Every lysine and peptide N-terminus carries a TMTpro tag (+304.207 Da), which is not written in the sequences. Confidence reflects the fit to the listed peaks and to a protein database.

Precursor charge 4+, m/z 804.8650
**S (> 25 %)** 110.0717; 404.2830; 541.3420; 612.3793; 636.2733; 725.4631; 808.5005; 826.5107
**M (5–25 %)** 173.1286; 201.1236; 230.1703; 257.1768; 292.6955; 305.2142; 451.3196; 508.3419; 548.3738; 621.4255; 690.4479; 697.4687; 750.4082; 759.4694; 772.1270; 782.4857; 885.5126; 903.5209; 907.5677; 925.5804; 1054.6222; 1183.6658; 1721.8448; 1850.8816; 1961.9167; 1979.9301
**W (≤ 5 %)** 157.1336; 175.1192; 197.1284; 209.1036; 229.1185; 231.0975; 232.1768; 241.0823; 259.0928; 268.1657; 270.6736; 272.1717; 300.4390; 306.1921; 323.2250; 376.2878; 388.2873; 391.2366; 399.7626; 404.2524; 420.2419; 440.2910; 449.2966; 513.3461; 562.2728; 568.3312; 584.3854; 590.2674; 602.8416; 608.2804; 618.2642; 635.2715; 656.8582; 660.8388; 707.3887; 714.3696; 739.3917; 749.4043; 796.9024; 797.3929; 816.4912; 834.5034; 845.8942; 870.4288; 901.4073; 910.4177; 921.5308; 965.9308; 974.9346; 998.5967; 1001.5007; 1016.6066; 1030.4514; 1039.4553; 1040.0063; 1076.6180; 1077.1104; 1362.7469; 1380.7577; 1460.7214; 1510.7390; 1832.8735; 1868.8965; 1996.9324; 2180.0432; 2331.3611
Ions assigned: 110.0717: imm H; 173.1286: internal TV-CO; 201.1236: internal TV; 209.1036: internal HA; 229.1185: internal VE; 231.0975: internal EE-CO; 241.0823: internal EE-H2O; 259.0928: internal EE; 305.2142: whole tag; 376.2878: a(1); 404.2830: b(1); 451.3196: y(1); 508.3419: y(2); 513.3461: a(2); 541.3420: b(2); 584.3854: a(3); 612.3793: b(3); 621.4255: y(3); 656.8582: b(9)^2; 690.4479: y(4)-H3PO4; 697.4687: a(4); 714.3696: b(10)^2; 725.4631: b(4); 808.5005: b(5)-H2O; 826.5107: b(5); 834.5034: y(6)-H3PO4; 907.5677: b(6)-H2O; 921.5308: y(7)-H3PO4; 925.5804: b(6); 1001.5007: y(7)-H2O; 1054.6222: b(7); 1183.6658: b(8)
Possible sequences:
* VHALTVEEEDDS(ph)AS(ph)HLSGSS(ph)LGK - about even
* VHALTVEEEDDSAS(ph)HLS(ph)GSS(ph)LGK - less likely
* VHALTVEEEDDS(ph)ASHLS(ph)GSS(ph)LGK - less likely
* VHALTVEEEDDS(ph)AS(ph)HLSGS(ph)SLGK - less likely
Organism: Homo sapiens

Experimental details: organism=Homo sapiens. SP3 digestion with Lys-C/trypsin, serial TiO2 then Fe-NTA phosphopeptide enrichment, TMTpro labelling, high-pH reversed-phase fractionation into 12 fractions, nanoLC C18 on Q Exactive HF-X, MS2 by HCD. Recorded for this sample: material: left ventricular myocardium. Protein digestion was performed with trypsin. Analysis was carried out on Q Exactive HF-X. Peaks come from MaxQuant's processed lists, in which most multiply charged fragments are given as 1+.